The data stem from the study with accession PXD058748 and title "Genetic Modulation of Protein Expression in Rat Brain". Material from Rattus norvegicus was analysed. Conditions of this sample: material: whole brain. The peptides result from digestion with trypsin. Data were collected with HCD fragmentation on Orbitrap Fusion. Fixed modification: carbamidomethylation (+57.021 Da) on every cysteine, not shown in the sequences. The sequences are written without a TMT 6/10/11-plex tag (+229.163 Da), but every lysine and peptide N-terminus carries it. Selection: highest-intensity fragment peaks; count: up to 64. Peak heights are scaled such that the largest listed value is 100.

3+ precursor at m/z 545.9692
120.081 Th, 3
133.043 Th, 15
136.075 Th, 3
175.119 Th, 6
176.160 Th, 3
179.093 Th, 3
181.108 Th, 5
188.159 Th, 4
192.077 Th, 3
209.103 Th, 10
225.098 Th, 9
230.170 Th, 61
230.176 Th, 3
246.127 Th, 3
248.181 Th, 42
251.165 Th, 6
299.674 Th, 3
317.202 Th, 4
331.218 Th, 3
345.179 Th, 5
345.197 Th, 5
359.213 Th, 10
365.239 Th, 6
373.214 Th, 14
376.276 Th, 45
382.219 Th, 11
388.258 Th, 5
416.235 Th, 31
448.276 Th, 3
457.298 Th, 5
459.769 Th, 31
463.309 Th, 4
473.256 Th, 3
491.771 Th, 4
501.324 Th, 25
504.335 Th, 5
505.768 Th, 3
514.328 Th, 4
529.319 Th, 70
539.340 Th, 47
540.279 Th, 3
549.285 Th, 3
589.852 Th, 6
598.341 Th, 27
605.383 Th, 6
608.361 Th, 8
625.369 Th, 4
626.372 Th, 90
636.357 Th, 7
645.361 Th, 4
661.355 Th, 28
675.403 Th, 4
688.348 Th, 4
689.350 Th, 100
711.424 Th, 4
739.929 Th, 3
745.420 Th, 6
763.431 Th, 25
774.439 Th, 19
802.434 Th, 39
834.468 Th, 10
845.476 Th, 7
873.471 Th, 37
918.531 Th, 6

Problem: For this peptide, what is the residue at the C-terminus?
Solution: Lysine, written K.

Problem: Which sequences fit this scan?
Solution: EGICIAHSYK
Est. probability: 99%
Alternatives: n/a

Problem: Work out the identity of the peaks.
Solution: 133.043: imm C(cam), 136.075: imm Y, 181.108: int(AH-CO), 209.103: int(AH), 225.098: int(HS), 230.170: intact tag, 331.218: a1, 359.213: b1, 373.214: y4-H2O++, 376.276: y1, 382.219: y4++, 416.235: b2, 501.324: a3, 505.768: b7++, 529.319: b3, 539.340: y2, 540.279: b8-H2O++, 549.285: b8++, 608.361: y3-H2O, 626.372: y3, 661.355: a4, 689.350: b4, 745.420: y4-H2O, 763.431: y4, 774.439: a5, 802.434: b5, 834.468: y5, 845.476: a6, 873.471: b6

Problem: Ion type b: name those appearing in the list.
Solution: b1, b2, b3, b4, b5, b6, b7 and b8.